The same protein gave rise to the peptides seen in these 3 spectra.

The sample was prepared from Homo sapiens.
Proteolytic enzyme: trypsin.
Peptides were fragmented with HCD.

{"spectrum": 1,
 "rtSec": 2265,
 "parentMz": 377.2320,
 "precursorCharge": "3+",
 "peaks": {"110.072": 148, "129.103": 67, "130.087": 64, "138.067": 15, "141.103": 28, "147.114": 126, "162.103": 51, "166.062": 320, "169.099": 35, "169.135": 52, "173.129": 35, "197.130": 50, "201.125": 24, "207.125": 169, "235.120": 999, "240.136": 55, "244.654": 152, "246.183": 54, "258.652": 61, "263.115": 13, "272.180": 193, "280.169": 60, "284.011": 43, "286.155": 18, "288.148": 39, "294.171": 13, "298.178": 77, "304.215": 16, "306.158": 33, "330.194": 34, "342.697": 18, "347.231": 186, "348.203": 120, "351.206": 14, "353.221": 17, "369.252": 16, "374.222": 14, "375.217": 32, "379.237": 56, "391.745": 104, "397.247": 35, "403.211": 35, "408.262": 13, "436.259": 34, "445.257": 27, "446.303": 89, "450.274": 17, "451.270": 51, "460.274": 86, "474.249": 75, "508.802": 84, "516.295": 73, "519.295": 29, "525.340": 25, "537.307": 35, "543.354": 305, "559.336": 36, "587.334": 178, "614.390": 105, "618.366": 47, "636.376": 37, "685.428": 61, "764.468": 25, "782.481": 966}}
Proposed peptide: LPHPAAPVTVK
Confidence: near certain
Annotation: 110.072 is imm H | 129.103 is y1-18 | 130.087 is y1-17 | 141.103 is PA-28 internal | 147.114 is y1 | 169.099 is PA internal | 169.135 is PV-28 internal | 173.129 is VT-28 internal | 197.130 is PV internal | 201.125 is VT internal | 207.125 is PH-28 internal | 235.120 is PH internal | 240.136 is PAA internal | 246.183 is y2 | 258.652 is b5^2 | 272.180 is y5^2 | 280.169 is PVT-18 internal | 294.171 is b6^2 | 298.178 is PVT internal | 306.158 is HPA internal | 330.194 is b3-18 | 342.697 is b7^2 | 347.231 is y3 | 348.203 is b3 | 391.745 is y8^2 | 397.247 is PVTV internal | 403.211 is PHPA internal | 436.259 is PAAPV internal | 445.257 is b4 | 446.303 is y4 | 451.270 is y9-18^2 | 460.274 is y9^2 | 474.249 is PHPAA internal | 508.802 is y10^2 | 516.295 is b5 | 525.340 is y5-18 | 537.307 is PAAPVT internal | 543.354 is y5 | 559.336 is a6 | 587.334 is b6 | 614.390 is y6 | 685.428 is y7 | 764.468 is y8-18 | 782.481 is y8

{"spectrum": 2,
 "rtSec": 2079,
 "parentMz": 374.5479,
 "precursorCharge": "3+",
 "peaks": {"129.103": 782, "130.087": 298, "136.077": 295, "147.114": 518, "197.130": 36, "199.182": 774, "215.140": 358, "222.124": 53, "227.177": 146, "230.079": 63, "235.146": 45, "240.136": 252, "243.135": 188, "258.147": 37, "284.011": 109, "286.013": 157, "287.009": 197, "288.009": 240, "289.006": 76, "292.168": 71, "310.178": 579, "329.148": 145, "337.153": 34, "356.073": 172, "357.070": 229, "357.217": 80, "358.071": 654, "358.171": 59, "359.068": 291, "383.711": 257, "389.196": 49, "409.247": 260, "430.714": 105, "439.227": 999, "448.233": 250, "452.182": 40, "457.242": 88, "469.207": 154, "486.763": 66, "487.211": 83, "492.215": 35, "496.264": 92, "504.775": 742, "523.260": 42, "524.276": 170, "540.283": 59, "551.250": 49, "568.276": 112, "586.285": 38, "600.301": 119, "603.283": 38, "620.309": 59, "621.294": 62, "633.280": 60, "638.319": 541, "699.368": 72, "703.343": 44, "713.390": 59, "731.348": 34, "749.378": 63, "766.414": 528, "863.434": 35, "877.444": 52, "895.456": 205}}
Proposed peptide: LLEKNDVYK
Confidence: near certain
Annotation: 129.103 is y1-18 | 130.087 is y1-17 | 136.077 is imm Y | 147.114 is y1 | 199.182 is a2 | 215.140 is LE-28 internal | 227.177 is b2 | 230.079 is ND internal | 240.136 is EK-18 internal | 243.135 is LE internal | 258.147 is EK internal | 292.168 is y2-18 | 310.178 is y2 | 329.148 is NDV internal | 383.711 is y6^2 | 409.247 is y3 | 439.227 is y7-18^2 | 448.233 is y7^2 | 457.242 is KNDV internal | 492.215 is NDVY internal | 496.264 is y8-17^2 | 504.775 is y8^2 | 524.276 is y4 | 620.309 is y5-18 | 621.294 is y5-17 | 638.319 is y5 | 713.390 is b6 | 766.414 is y6 | 877.444 is y7-18 | 895.456 is y7

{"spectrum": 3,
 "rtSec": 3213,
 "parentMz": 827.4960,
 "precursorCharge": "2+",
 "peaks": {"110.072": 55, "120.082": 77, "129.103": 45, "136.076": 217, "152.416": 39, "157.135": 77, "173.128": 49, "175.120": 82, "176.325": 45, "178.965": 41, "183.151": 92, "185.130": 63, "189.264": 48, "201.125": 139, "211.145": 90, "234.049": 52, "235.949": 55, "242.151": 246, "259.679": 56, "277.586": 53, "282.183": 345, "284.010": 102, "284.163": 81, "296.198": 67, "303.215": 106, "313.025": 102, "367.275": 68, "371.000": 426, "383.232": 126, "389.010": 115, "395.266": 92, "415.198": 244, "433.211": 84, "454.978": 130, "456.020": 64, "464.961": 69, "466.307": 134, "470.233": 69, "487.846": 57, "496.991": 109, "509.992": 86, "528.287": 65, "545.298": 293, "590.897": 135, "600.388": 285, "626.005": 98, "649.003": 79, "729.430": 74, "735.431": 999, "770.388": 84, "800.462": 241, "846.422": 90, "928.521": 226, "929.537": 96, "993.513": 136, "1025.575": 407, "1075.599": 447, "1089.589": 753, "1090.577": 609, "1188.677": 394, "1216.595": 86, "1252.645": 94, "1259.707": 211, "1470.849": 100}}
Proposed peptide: AIPLAIFQAEPTVRK
Confidence: near certain
Annotation: 120.082 is imm F | 129.103 is y1-18 | 157.135 is a2 | 185.130 is b2 | 282.183 is b3 | 303.215 is y2 | 367.275 is a4 | 395.266 is b4 | 466.307 is b5 | 600.388 is y5 | 729.430 is y6 | 735.431 is y13^2 | 800.462 is y7 | 928.521 is y8 | 1075.599 is y9 | 1188.677 is y10 | 1259.707 is y11

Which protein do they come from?
DNA polymerase epsilon catalytic subunit A (POLE, Q07864).